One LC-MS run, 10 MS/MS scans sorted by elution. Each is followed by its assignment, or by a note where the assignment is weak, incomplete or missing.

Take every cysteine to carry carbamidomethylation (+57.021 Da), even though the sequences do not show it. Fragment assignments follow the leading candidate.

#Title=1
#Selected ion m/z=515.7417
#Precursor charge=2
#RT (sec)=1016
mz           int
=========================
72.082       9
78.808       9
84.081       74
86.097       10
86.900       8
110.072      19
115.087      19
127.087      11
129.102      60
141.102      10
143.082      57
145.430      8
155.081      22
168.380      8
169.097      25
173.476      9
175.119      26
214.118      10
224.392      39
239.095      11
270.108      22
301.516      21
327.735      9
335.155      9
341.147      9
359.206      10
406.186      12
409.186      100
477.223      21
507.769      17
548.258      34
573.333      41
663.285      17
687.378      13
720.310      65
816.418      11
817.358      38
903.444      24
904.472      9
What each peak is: 175.119 = y1+ +R | 335.155 = y2+ +C | 406.186 = y3+ +A | 477.223 = y4+ +A | 548.258 = y5+ +A | 663.285 = y6+ +D | 720.310 = y7+ +G | 817.358 = y8+ +P | 409.186 = y8++ | 143.082 = b2+ +AA | 214.118 = b3+ +A | 115.087 = a2+ | 127.087 = int(PG-CO) | 141.102 = int(AP-CO) | 155.081 = int(PG) | 169.097 = int(AP) | 270.108 = int(PGD) | 341.147 = int(APGD)
Possible peptides:
* AAAPGDAAACR: 99%

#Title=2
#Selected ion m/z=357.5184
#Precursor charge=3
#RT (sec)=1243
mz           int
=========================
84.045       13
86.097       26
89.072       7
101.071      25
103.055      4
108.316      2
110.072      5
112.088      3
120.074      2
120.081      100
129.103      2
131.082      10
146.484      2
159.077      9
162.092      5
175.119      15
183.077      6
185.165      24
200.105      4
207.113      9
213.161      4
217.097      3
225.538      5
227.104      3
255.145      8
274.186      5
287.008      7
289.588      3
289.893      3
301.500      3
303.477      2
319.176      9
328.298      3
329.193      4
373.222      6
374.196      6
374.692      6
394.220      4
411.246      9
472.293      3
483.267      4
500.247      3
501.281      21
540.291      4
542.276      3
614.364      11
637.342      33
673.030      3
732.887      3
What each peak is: 175.119 = y1+ +R | 274.186 = y2+ +V | 411.246 = y3+ +H | 540.291 = y4+ +E | 637.342 = y5+ +P | 319.176 = y5++ | 394.220 = y3-NH3+ | 374.196 = y6-H2O++ | 374.692 = y6-NH3++ | 217.097 = b2-H2O+ | 207.113 = a2+ | 131.082 = int(SA-CO) | 159.077 = int(SA) | 200.105 = int(AQ) | 227.104 = int(PE) | 84.045 = E-H2O immonium | 101.071 = Q immonium | 110.072 = H immonium | 112.088 = R-NH3 immonium | 120.081 = F immonium
Possible peptides:
* FSAQPEHVR: 99%

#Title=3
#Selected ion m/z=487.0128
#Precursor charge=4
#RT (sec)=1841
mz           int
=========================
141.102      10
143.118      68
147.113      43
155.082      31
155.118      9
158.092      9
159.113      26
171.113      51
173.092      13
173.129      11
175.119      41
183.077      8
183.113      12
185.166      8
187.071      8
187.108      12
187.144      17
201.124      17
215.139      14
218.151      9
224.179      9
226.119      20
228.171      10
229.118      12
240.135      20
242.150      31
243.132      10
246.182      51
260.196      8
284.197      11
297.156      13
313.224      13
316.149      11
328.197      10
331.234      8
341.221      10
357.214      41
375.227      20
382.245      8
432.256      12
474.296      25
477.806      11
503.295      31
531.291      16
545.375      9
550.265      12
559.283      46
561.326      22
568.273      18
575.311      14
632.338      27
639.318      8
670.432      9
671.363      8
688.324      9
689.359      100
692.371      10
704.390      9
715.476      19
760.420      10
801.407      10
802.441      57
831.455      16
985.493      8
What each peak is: 147.113 = y1+ +K | 246.182 = y2+ +V | 375.227 = y3+ +E | 474.296 = y4+ +V | 561.326 = y5+ +S | 760.420 = y8+ +AGA | 831.455 = y9+ +A | 228.171 = y2-H2O+ | 357.214 = y3-H2O+ | 183.077 = b2-H2O+ | 568.273 = b6-H2O+ | 639.318 = b7-H2O+ | 173.092 = a2+ | 313.224 = int(LKA) | 316.149 = int(SVE) | 328.197 = int(KAAG)
Possible peptides:
* EAADKAAESLKAAGASVEVK: 90%

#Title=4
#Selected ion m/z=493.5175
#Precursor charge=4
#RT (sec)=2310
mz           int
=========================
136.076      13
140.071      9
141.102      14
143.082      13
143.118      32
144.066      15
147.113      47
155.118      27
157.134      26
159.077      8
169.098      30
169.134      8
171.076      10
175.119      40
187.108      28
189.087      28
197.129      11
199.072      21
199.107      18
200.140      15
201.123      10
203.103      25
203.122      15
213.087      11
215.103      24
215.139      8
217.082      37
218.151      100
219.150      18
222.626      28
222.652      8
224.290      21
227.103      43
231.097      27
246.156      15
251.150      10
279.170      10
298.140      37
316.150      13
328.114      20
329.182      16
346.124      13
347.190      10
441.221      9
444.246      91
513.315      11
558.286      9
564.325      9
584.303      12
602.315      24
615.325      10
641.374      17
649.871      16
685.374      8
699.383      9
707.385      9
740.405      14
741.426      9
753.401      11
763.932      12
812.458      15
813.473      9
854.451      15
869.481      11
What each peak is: 147.113 = y1+ +K | 218.151 = y2+ +A | 347.190 = y3+ +E | 444.246 = y4+ +P | 222.626 = y4++ | 602.315 = y6+ +GT | 649.871 = y12++ | 707.385 = y13++ +D | 763.932 = y14++ +I | 215.103 = b2+ +VD | 316.150 = b3+ +T | 558.286 = b5+ +EI | 685.374 = b12++ | 200.140 = y2-H2O+ | 201.123 = y2-NH3+ | 329.182 = y3-H2O+ | 584.303 = y6-H2O+ | 298.140 = b3-H2O+ | 187.108 = a2+ | 159.077 = int(GT) | 189.087 = int(DT-CO) | 199.072 = int(DT-H2O) | 199.107 = int(TP) | 203.103 = int(TE-CO) | 213.087 = int(TE-H2O) | 217.082 = int(DT) | 227.103 = int(PE) | 231.097 = int(TE) | 328.114 = int(DTE-H2O) | 346.124 = int(DTE) | 513.315 = int(IDKR)
Possible peptides:
* VDTEIDKRLDALGTPEAK: 50%
* VDTEIDKRIDALGTPEAK: 50%

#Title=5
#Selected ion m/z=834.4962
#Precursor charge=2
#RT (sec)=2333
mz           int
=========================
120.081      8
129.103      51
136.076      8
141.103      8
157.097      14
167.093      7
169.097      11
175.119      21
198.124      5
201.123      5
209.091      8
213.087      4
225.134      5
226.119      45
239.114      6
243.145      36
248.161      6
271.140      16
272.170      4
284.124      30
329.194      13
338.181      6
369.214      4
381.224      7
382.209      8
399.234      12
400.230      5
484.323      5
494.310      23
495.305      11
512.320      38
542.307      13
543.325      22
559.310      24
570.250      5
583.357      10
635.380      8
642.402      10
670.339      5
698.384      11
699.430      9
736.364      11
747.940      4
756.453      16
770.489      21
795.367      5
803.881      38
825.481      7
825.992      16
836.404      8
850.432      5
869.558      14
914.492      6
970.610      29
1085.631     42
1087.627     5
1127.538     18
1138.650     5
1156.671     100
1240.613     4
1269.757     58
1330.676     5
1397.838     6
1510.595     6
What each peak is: 175.119 = y1+ +R | 272.170 = y2+ +P | 329.194 = y3+ +G | 543.325 = y5+ +TI | 770.489 = y7+ +KV | 869.558 = y8+ +V | 970.610 = y9+ +T | 1085.631 = y10+ +D | 1156.671 = y11+ +A | 1269.757 = y12+ +L | 635.380 = y12++ | 1397.838 = y13+ +K | 699.430 = y13++ | 756.453 = y14++ +N | 157.097 = b2+ +GV | 271.140 = b3+ +N | 399.234 = b4+ +K | 512.320 = b5+ +L | 583.357 = b6+ +A | 698.384 = b7+ +D | 1138.650 = y11-H2O+ | 747.940 = y14-NH3++ | 381.224 = b4-H2O+ | 382.209 = b4-NH3+ | 494.310 = b5-H2O+ | 129.103 = a2+ | 243.145 = a3+ | 484.323 = a5+ | 825.481 = p-H2O++ | 201.123 = int(TV) | 369.214 = int(TIGP)
Possible peptides:
* GVNKLADTVKVTIGPR: 99%

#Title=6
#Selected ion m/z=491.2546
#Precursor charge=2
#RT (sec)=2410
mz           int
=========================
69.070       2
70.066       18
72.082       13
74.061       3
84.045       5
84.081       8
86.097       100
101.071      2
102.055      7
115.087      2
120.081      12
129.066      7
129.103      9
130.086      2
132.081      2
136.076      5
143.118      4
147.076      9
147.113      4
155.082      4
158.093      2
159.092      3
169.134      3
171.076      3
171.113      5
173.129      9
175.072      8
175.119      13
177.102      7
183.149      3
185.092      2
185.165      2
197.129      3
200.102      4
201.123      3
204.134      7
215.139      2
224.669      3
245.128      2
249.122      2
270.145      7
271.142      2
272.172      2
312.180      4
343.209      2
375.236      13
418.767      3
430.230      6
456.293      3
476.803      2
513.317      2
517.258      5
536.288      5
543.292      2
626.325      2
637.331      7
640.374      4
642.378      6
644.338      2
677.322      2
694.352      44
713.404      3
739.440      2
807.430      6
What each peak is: 175.119 = y1+ +R | 375.236 = y3+ +SL | 637.331 = y5+ +FD | 694.352 = y6+ +G | 807.430 = y7+ +I | 175.072 = b2+ +SS | 158.093 = y1-NH3+ | 677.322 = y6-NH3+ | 270.145 = b3-H2O+ | 147.076 = a2+ | 143.118 = int(IG-CO) | 171.113 = int(IG) | 173.129 = int(SI-CO) | 201.123 = int(SI) | 86.097 = L/I immonium | 120.081 = F immonium
Possible peptides:
* SSIGFDSLR: 99%

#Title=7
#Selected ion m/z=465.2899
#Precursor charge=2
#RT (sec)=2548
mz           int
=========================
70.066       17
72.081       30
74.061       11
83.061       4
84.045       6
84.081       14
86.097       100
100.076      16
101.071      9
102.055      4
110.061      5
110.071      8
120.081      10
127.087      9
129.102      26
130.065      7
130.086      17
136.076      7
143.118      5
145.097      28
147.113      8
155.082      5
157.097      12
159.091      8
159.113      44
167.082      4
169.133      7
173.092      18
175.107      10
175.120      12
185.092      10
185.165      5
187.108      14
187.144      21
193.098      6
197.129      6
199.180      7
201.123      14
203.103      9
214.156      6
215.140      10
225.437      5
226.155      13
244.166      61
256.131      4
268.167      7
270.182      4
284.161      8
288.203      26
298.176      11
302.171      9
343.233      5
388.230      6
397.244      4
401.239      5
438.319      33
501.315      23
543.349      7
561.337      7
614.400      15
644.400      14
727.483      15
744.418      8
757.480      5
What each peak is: 147.113 = y1+ +K | 244.166 = y2+ +P | 343.233 = y3+ +V | 543.349 = y5+ +SL | 644.400 = y6+ +T | 757.480 = y7+ +L | 173.092 = b2+ +AT | 129.102 = y1-H2O+ | 130.086 = y1-NH3+ | 226.155 = y2-H2O+ | 155.082 = b2-H2O+ | 268.167 = b3-H2O+ | 145.097 = a2+ | 284.161 = int(LTS-H2O) | 302.171 = int(LTS) | 397.244 = int(SLVP) | 401.239 = int(TSLV) | 70.066 = P immonium | 72.081 = V immonium | 74.061 = T immonium | 84.081 = K-NH3 immonium | 86.097 = L/I immonium
Possible peptides:
* ATLTSLVPK: 99%

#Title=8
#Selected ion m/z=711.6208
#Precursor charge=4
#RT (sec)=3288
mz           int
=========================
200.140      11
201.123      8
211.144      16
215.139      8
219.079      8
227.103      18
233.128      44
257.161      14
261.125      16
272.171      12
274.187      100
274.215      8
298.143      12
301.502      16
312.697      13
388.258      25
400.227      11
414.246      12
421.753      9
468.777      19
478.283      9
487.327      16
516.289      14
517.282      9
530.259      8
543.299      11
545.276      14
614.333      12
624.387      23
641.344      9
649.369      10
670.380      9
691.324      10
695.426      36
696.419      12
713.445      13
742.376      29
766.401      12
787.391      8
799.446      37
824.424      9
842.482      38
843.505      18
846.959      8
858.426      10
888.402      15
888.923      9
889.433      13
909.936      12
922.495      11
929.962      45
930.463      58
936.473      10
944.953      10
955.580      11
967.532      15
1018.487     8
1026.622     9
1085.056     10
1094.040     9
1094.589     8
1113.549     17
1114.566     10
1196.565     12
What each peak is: 388.258 = y4+ | 487.327 = y5+ +V | 624.387 = y6+ +H | 312.697 = y6++ | 695.426 = y7+ +A | 421.753 = y8++ +F | 955.580 = y9+ +L | 1026.622 = y10+ +A | 670.380 = y13++ +SPE | 211.144 = b2+ +IP | 545.276 = b6+ | 944.953 = b19++ | 1085.056 = y21-NH3++ | 517.282 = a6+ | 298.143 = int(PEA)
Possible peptides:
* IPYGGGIGAVEHHSESPEALFAHVAGLK: 90%

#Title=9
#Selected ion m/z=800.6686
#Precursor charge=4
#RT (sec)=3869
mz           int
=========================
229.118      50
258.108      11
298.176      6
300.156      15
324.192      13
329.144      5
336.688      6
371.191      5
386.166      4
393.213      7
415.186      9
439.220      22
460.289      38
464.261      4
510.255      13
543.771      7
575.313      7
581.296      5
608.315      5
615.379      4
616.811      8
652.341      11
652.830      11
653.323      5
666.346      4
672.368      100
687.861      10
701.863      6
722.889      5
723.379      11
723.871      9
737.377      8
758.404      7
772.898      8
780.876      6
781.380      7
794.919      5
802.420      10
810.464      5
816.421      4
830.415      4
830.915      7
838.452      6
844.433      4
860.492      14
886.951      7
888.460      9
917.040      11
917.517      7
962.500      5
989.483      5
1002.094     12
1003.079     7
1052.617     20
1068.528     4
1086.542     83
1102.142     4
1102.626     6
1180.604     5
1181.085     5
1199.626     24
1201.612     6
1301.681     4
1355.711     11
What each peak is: 460.289 = y4+ | 575.313 = y5+ +D | 672.368 = y6+ +P | 336.688 = y6++ | 989.483 = y9+ +TTD | 1086.542 = y10+ +P | 543.771 = y10++ | 1199.626 = y11+ +L | 1355.711 = y13+ +GV | 962.500 = y18++ | 1180.604 = y22++ | 229.118 = b2+ +EV | 1068.528 = y10-H2O+ | 324.192 = b3-H2O+ | 439.220 = b4-H2O+ | 510.255 = b5-H2O+ | 581.296 = b6-H2O+ | 258.108 = int(DAA) | 300.156 = int(LDA) | 329.144 = int(DAAA) | 371.191 = int(LDAA) | 415.186 = int(PTTD)
Possible peptides:
* EVLDAAAGLEGHIFNLGHGVLPTTDPDALTR: 90%

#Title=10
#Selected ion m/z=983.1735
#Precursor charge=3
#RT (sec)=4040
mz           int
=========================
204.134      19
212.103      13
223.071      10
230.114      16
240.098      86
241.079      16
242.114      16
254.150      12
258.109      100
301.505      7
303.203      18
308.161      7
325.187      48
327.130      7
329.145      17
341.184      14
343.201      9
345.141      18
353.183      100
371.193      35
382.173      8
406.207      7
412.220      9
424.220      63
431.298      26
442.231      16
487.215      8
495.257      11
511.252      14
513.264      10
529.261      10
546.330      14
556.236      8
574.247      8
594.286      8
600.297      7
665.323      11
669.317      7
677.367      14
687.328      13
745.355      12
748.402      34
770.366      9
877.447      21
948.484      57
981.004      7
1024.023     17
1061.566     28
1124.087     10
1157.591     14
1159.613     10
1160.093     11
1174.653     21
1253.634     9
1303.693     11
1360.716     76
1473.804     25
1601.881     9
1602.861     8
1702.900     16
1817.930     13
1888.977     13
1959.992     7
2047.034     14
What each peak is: 204.134 = y2+ +GK | 303.203 = y3+ +V | 431.298 = y4+ +K | 546.330 = y5+ +D | 677.367 = y6+ +M | 748.402 = y7+ +A | 877.447 = y8+ +E | 948.484 = y9+ +A | 1061.566 = y10+ +I | 1174.653 = y11+ +L | 1303.693 = y12+ +E | 1360.716 = y13+ +G | 1473.804 = y14+ +I | 1702.900 = y16+ +TQ | 1817.930 = y17+ +D | 1888.977 = y18+ +A | 1959.992 = y19+ +A | 2047.034 = y20+ +S | 1024.023 = y20++ | 1124.087 = y22++ +SI | 1159.613 = y23++ +A | 1253.634 = y25++ +ST | 258.109 = b2+ +EQ | 371.193 = b3+ +I | 442.231 = b4+ +A | 529.261 = b5+ +S | 240.098 = b2-H2O+ | 241.079 = b2-NH3+ | 353.183 = b3-H2O+ | 424.220 = b4-H2O+ | 511.252 = b5-H2O+ | 770.366 = b8-H2O+ | 230.114 = a2+ | 343.201 = a3+ | 327.130 = int(DTQ-H2O) | 345.141 = int(DTQ)
Possible peptides:
* EQIASTASISAADTQIGELIAEAMDKVGK: 99%

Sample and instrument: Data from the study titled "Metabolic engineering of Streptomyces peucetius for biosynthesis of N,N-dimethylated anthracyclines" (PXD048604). Organism of origin: Streptomyces peucetius subsp. caesius. Proteolysis was carried out with trypsin. These are HCD spectra acquired on Q Exactive HF.